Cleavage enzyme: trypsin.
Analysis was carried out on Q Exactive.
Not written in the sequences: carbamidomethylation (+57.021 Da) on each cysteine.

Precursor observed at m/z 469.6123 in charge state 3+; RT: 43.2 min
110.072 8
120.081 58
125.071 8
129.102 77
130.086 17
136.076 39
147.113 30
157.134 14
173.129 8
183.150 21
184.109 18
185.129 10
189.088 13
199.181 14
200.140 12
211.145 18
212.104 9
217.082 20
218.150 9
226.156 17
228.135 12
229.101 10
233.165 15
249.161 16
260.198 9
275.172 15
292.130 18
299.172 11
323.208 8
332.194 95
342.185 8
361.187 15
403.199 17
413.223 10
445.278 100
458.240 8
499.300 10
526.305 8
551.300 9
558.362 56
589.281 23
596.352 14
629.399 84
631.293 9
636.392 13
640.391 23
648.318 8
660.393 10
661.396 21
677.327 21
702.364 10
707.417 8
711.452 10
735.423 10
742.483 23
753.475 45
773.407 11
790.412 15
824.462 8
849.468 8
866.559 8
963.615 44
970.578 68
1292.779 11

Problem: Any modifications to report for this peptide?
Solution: None.

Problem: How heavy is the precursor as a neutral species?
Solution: (m/z − 1.00728) × 3 = 1405.815 Da.

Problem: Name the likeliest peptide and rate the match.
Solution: NPPKPMIAIIGGAK [99%]

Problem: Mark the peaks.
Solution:
129.102  y1-H2O
130.086  y1-NH3
147.113  y1
157.134  internal-IA-CO
184.109  a2
185.129  internal-IA
200.140  y2-H2O
212.104  b2
218.150  y2
226.156  internal-PK
228.135  internal-IGG
229.101  internal-PM
275.172  y3
292.130  b3-NH3
299.172  internal-IGGA
323.208  internal-PPK
332.194  y4
342.185  internal-PMI
413.223  internal-PMIA
445.278  y5
526.305  internal-PMIAI
551.300  internal-PPKPM
558.362  y6
629.399  y7
648.318  b6-NH3
742.483  y8
849.468  b8
970.578  y10
1292.779  y13